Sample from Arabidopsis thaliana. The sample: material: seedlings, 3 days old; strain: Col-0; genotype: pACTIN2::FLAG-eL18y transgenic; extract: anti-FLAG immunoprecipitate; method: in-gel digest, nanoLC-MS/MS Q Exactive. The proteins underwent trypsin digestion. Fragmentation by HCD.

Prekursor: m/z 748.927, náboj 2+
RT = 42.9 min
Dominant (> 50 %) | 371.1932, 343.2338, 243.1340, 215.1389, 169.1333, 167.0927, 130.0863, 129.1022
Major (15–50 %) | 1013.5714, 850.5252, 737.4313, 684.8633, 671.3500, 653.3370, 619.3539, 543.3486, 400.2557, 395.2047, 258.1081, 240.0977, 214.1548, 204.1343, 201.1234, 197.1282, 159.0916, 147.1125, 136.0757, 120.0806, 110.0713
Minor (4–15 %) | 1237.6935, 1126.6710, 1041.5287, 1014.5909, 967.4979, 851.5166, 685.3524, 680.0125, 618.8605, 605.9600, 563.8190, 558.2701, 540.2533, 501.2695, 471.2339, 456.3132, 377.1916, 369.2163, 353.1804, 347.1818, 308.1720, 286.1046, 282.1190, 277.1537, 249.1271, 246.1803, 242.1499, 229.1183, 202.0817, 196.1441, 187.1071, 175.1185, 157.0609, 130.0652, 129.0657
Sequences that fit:
* LEQIYLH[+57.0215]SLPVK	45%
* IEQIYLH[+57.0215]SLPVK	45%
Neutral mass: 1495.839 Da
Matched peaks (first sequence): y1 (147.1125), y2 (246.1803), y3 (343.2338), y4 (456.3132), y5 (543.3486), y6 (737.4313), y6^2 (369.2163), y7 (850.5252), y8 (1013.5714), y9 (1126.6710), b2 (243.1340), b3 (371.1932), b8 (1041.5287), y1-H2O (129.1022), y1-NH3 (130.0863), y10-NH3 (1237.6935), y10-H2O^2 (618.8605), y10-NH3^2 (619.3539), b3-H2O (353.1804), a2 (215.1389), internal PV-CO (169.1333), internal PV (197.1282), internal SL (201.1234), internal QI-CO (214.1548), internal EQ-H2O (240.0977), internal QI (242.1499), internal EQ (258.1081), internal IY (277.1537), internal H[+57.0215]S (282.1190), internal LH[+57.0215] (308.1720), internal LH[+57.0215]S-H2O (377.1916), internal LH[+57.0215]S (395.2047), internal YLH[+57.0215] (471.2339), internal YLH[+57.0215]S (558.2701), imm. H (110.0713), imm. Y (136.0757)